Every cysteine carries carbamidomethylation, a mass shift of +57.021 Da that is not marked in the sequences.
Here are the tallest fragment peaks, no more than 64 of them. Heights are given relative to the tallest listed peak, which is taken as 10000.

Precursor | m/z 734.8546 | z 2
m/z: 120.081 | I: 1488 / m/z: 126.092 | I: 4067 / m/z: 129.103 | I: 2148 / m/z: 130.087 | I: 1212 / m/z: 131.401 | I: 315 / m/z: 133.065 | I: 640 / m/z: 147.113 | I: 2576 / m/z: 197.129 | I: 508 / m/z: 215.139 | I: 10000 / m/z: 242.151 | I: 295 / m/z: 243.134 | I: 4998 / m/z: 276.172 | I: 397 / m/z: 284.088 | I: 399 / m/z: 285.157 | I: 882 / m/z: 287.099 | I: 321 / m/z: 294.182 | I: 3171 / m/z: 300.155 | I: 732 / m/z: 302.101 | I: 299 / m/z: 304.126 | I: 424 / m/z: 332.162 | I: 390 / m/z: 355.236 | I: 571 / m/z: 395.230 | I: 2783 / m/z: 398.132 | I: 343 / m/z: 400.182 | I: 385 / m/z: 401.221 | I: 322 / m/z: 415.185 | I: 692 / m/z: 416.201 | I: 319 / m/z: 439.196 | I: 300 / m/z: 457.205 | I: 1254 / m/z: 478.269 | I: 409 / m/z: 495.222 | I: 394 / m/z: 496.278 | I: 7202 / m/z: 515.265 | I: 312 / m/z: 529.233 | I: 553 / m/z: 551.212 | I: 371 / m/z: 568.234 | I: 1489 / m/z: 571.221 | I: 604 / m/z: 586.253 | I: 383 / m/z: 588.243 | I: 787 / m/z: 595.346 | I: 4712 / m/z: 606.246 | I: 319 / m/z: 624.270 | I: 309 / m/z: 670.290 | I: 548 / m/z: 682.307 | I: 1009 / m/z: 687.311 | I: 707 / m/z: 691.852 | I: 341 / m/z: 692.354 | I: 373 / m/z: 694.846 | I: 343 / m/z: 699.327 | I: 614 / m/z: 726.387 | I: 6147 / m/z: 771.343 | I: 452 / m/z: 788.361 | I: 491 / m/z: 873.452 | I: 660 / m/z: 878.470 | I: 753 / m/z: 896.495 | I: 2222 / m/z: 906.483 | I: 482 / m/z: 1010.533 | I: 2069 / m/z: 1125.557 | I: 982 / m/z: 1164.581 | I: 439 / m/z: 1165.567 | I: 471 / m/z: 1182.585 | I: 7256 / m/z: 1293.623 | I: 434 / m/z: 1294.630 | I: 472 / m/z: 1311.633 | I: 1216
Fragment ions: 120.081 imm. F | 129.103 y1-H2O | 130.087 y1-NH3 | 147.113 y1 | 215.139 a2 | 243.134 b2 | 276.172 y2-H2O | 284.088 internal-EGD-H2O | 287.099 internal-GDN | 294.182 y2 | 300.155 b3 | 302.101 internal-EGD | 332.162 internal-MVT | 395.230 y3 | 415.185 b4 | 478.269 y4-H2O | 496.278 y4 | 595.346 y5 | 726.387 y6
Match: LEGDNK[+86.0004]MVTTFK [99%]
Mass error: +2.1 ppm
Intensity explained: 57%
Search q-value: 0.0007
Protein's organism: Mus musculus
Observed mass: 1467.695 Da
Residues whose order the peaks leave open: L1-E2, N5-K6

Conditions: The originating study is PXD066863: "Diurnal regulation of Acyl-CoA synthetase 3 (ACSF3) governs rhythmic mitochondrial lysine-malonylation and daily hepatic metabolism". Species sampled: Mus musculus. Recorded for this sample: material: liver; genotype: Acsf3 knockdown (sh-Acsf3); time: 21 hour; extract: anti-malonyl-lysine antibody enrichment; spike-in: heavy SILAC liver reference mix. The proteins underwent trypsin digestion. Note that the data were acquired on Orbitrap Exploris 480 with HCD fragmentation.